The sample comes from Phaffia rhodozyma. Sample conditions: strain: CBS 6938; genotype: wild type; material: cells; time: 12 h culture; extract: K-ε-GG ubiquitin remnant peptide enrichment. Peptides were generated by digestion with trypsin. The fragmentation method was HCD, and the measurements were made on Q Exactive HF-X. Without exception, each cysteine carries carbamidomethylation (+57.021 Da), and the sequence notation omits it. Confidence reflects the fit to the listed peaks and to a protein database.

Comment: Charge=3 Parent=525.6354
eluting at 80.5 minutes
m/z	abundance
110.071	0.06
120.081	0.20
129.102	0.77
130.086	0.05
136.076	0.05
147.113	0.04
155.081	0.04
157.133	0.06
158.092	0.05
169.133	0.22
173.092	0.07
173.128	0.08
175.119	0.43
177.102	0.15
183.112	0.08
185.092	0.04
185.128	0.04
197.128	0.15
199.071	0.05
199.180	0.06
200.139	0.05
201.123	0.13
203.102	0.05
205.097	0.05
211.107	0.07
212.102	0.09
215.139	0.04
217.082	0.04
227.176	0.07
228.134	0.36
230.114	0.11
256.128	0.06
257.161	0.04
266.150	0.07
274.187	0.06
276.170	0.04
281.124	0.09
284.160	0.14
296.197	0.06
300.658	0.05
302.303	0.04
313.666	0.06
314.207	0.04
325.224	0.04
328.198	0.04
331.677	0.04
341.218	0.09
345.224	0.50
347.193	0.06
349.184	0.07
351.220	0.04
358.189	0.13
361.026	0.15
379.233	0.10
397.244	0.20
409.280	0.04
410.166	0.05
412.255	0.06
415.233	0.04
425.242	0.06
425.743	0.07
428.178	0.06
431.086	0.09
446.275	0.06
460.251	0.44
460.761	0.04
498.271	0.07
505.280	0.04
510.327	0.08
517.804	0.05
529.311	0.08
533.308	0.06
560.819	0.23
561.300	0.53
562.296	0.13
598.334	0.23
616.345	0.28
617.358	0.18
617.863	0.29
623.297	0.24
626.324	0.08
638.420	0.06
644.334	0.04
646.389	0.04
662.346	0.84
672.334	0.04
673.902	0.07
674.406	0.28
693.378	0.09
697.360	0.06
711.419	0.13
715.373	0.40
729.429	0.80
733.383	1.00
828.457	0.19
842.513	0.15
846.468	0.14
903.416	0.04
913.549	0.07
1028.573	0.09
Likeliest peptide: GFKPVSLLATTDAVR, 99%
Monoisotopic mass: 1573.8828 Da | Intensity explained: 64% | Bonds covered: 11 of 14 | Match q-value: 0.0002 | Protein match: Branched-chain-amino-acid aminotransferase (A0A0F7SPC9) | Location: 182-196 | Observed mass: 1573.884 Da | Residues the ladder does not order: G1-F2, K3-V5
Annotated peaks: 120.081 is Imm-F, 155.081 is int AT-H2O, 157.133 is int LA-CO, 158.092 is y1-NH3, 169.133 is int PV-CO, 173.092 is int AT, 173.128 is int SL-CO, 175.119 is y1, 177.102 is a2, 183.112 is int SL-H2O, 185.092 is int TT-H2O, 185.128 is int LA, 197.128 is int PV, 199.071 is int TD-H2O, 199.180 is int LL-CO, 201.123 is int SL, 203.102 is int TT, 205.097 is b2, 217.082 is int TD, 227.176 is int LL, 257.161 is y2-NH3, 266.150 is int PVS-H2O, 274.187 is y2, 276.170 is int FK, 284.160 is int PVS, 296.197 is int SLL-H2O, 314.207 is int SLL, 325.224 is int KPV, 328.198 is y3-NH3, 331.677 is y6^2+, 345.224 is y3, 358.189 is y7-H2O^2+, 397.244 is int PVSL, 412.255 is int KPVS, 460.251 is y4, 510.327 is int PVSLL, 529.311 is b5, 561.300 is y5, 598.334 is b6-H2O, 616.345 is b6, 644.334 is y6-H2O, 662.346 is y6, 711.419 is b7-H2O, 715.373 is y7-H2O, 729.429 is b7, 733.383 is y7, 828.457 is y8-H2O, 842.513 is b8, 846.468 is y8, 913.549 is b9, 1028.573 is y10-H2O